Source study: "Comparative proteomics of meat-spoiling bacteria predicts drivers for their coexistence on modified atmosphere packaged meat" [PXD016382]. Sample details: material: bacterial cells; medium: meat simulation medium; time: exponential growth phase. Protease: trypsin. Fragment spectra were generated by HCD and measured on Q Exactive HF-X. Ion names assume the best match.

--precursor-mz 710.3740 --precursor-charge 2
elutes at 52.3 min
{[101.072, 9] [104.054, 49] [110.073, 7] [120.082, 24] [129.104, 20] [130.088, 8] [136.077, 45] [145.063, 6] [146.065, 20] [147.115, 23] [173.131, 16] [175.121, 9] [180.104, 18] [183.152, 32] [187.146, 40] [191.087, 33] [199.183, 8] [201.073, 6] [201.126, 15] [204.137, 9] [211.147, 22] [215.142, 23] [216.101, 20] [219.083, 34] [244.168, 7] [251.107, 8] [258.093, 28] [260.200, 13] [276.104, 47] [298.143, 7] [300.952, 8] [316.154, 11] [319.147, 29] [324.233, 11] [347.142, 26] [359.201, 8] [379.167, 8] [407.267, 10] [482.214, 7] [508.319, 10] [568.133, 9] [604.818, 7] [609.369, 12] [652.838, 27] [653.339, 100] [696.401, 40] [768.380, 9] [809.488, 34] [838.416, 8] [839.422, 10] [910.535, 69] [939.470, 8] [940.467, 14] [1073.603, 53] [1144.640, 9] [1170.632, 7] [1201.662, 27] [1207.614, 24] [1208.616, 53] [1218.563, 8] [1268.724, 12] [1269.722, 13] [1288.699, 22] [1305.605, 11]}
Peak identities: y1 = 147.12, y2 = 260.20, y3 = 407.27, y4 = 508.32, y5 = 609.37, y6 = 696.40, y7 = 809.49, y8 = 910.54, y9 = 1073.60, y10 = 1144.64, y11 = 1201.66, y12 = 1288.70, b2 = 219.08, b3 = 276.10, b4 = 347.14, y1-H2O = 129.10, y1-NH3 = 130.09, b2-H2O = 201.07, b3-H2O = 258.09, a2 = 191.09, a4 = 319.15, internal SG = 145.06, internal LS-CO = 173.13, internal TL-CO = 187.15, internal LS = 201.13, internal TL = 215.14, internal SGA = 216.10, internal SGAY = 379.17, M immonium = 104.05, F immonium = 120.08, Y immonium = 136.08
Best hit: MSGAYTLSTTFIK (prob. 0.99)
Cleavages seen: 12 of 12; Observed mass: 1418.733 Da